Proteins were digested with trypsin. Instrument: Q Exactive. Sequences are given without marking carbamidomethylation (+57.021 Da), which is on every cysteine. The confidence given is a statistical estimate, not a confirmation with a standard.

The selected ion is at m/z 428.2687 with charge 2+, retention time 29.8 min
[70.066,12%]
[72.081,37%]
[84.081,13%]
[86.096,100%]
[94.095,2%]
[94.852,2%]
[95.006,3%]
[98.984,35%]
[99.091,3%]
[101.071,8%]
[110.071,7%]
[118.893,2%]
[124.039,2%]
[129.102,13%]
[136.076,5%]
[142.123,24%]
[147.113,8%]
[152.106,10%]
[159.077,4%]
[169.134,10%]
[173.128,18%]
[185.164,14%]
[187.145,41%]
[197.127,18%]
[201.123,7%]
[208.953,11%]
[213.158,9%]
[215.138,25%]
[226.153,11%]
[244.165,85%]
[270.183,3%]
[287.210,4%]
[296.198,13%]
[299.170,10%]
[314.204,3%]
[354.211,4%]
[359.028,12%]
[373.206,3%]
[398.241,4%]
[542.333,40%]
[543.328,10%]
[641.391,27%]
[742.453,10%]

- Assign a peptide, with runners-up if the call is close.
  - LTVLGQPK, almost certain

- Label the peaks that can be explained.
  147.113 y1; 244.165 y2; 542.333 y5; 641.391 y6; 742.453 y7; 215.138 b2; 314.204 b3; 129.102 y1-H2O; 226.153 y2-H2O; 354.211 y3-H2O; 197.127 b2-H2O; 296.198 b3-H2O; 187.145 a2; 173.128 int. TV-CO; 185.164 int. VL-CO; 201.123 int. TV; 213.158 int. VL; 299.170 int. LGQ; 398.241 int. VLGQ; 70.066 immonium P; 72.081 immonium V; 84.081 immonium K-NH3; 86.096 immonium L/I; 101.071 immonium Q

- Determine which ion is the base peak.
  At m/z 86.096: immonium L/I, corresponding to the immonium ion of leucine or isoleucine.

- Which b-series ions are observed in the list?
  b2 and b3.

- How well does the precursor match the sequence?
  We calculate m/z 428.2686, so the error is +0.3 ppm.